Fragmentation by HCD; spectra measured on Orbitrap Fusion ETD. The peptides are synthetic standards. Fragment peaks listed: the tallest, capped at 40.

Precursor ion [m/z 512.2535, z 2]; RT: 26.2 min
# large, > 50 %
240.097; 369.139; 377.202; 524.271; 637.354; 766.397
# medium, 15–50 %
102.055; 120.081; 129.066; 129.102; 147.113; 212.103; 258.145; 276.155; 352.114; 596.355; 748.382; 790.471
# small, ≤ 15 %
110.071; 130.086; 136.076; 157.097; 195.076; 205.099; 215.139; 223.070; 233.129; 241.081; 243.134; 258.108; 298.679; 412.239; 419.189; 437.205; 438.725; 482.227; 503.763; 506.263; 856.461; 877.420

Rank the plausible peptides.
EQELFTEK, near certain

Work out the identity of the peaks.
102.055: a1 | 120.081: immonium F | 129.102: y1-H2O | 130.086: y1-NH3 | 147.113: y1 | 215.139: internal EL-CO | 240.097: b2-H2O | 241.081: b2-NH3 | 243.134: internal EL | 258.108: b2 | 258.145: y2-H2O | 276.155: y2 | 369.139: b3-H2O | 377.202: y3 | 438.725: y7-H2O^2 | 482.227: b4-H2O | 506.263: y4-H2O | 524.271: y4 | 637.354: y5 | 748.382: y6-H2O | 766.397: y6

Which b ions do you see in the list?
b2.

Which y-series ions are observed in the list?
y1, y2, y3, y4, y5 and y6.

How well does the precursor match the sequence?
m/z (calc) = 512.2533; error = +0.4 ppm.